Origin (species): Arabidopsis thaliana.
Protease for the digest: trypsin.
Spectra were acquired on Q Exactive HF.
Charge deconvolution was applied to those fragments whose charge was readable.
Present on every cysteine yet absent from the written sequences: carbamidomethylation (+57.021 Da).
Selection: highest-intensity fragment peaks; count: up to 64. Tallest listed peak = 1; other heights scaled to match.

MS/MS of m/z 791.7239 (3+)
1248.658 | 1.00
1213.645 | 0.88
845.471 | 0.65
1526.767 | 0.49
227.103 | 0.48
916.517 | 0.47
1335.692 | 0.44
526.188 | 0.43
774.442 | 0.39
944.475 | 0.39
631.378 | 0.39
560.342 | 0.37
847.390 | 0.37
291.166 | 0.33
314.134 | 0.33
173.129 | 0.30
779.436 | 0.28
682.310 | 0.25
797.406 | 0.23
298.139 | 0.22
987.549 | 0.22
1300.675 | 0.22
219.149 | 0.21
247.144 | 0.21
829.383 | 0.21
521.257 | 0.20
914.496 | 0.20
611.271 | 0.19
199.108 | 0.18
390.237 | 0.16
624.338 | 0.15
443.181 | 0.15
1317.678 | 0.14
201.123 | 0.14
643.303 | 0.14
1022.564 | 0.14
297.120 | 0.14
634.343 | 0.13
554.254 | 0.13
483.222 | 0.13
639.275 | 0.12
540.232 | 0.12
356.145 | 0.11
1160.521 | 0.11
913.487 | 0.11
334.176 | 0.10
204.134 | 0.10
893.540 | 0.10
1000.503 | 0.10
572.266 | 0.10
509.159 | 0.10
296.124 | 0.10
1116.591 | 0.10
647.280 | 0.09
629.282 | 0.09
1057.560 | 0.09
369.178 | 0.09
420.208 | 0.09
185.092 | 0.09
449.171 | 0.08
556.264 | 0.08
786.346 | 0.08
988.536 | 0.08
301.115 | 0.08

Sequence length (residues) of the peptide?
Residues: 26.

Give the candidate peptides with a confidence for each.
SIDGGAAAGFPESPEAAAE[Methyl]AGLVSGK - very likely

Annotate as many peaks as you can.
y13	1213.645
y9	845.471
y16	1526.767
internal PE	227.103
y10	916.517
y8	774.442
y7	631.378
y6	560.342
b10	847.390
y3	291.166
internal PES	314.134
a2	173.129
b9-H2O	682.310
b3-H2O	298.139
y11	987.549
y14	1300.675
b10-H2O	829.383
internal PESPEA	611.271
internal PE-CO	199.108
y4	390.237
b2	201.123
b8	643.303
b7-H2O	554.254
b6-H2O	483.222
internal PESPE	540.232
b13	1160.521
y2	204.134
b7	572.266
internal PES-H2O	296.124
y12	1116.591
internal PEAA	369.178
internal SP	185.092
internal DGGA	301.115

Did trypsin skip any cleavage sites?
No.

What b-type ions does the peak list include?
b2, b7, b8, b10 and b13.